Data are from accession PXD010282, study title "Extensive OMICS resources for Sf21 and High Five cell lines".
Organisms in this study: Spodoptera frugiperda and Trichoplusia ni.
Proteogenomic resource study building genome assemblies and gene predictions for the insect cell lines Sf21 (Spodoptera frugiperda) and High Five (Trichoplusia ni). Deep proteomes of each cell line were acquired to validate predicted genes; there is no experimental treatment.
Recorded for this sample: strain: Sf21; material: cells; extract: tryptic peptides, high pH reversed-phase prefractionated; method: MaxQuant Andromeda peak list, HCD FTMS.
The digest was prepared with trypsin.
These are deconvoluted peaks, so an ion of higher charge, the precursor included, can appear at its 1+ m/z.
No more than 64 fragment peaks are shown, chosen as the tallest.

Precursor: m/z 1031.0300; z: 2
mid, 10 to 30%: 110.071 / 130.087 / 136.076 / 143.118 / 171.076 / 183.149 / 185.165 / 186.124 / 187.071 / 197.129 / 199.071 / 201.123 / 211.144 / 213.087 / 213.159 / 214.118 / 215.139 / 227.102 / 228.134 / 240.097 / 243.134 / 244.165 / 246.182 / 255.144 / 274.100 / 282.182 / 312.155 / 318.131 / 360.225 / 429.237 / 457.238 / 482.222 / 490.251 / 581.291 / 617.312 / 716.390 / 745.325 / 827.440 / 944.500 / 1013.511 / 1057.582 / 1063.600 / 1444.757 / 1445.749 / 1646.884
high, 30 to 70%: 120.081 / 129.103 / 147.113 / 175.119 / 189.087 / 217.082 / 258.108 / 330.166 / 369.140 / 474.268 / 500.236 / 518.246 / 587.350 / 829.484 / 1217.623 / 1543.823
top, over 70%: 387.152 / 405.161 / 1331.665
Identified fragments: y1+ (147.113); y2+ (246.182); y3+ (360.225); y4+ (474.268); y5+ (587.350); y6+ (716.390); y7+ (829.484); y8+ (944.500); y9+ (1057.582); y10+ (1217.623); y11+ (1331.665); y12+ (1444.757); y13+ (1543.823); b2+ (189.087); b4+ (405.161); b5+ (518.246); b6+ (617.312); y1-H2O+ (129.103); y1-NH3+ (130.087); y4-NH3+ (457.238); b2-H2O+ (171.076); b3-H2O+ (258.108); b4-H2O+ (387.152); b5-H2O+ (500.236); a5+ (490.251); int(IV-CO) (185.165); int(NV-CO) (186.124); int(SE-H2O) (199.071); int(IV) (213.159); int(NV) (214.118); int(EI-CO) (215.139); int(SE) (217.082); int(LN) (228.134); int(EI) (243.134); int(SEI-H2O) (312.155); int(TSE) (318.131); int(SEI) (330.166); int(SEIV) (429.237); y12+ isotope (1445.749)
Putative peptide: STSEIVLNC[Carbamidomethyl]LDLELNNVK (99%)
Mods: carbamidomethylation on C9 | Molecular formula: C87H149N23O32S | Calculated monoisotopic mass: 2060.0460 Da | Observed mass: 2060.045 Da | Residues whose order the peaks leave open: S1-T2, S3-E4